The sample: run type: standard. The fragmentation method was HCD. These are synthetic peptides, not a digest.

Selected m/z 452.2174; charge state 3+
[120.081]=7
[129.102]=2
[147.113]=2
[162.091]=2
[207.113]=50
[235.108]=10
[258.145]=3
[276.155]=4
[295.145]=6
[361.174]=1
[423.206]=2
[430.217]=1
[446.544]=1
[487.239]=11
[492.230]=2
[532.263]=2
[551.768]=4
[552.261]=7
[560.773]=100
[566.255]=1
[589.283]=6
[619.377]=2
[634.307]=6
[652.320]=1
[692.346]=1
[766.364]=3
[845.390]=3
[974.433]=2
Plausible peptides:
* SFFNRNPSEEK (firm)
Matched intensity: 95% | Observed mass: 1353.630 Da
Identified fragments:
120.081 → imm F
129.102 → y1-H2O+
147.113 → y1+
207.113 → a2+
235.108 → b2+
258.145 → y2-H2O+
276.155 → y2+
295.145 → y5++
423.206 → b7-H2O++
430.217 → y7++
446.544 → p-NH3+++
487.239 → y8++
492.230 → y4+
532.263 → int. FNRN
551.768 → y9-H2O++
552.261 → y9-NH3++
560.773 → y9++
589.283 → y5+
634.307 → y10++
652.320 → b5+
766.364 → b6+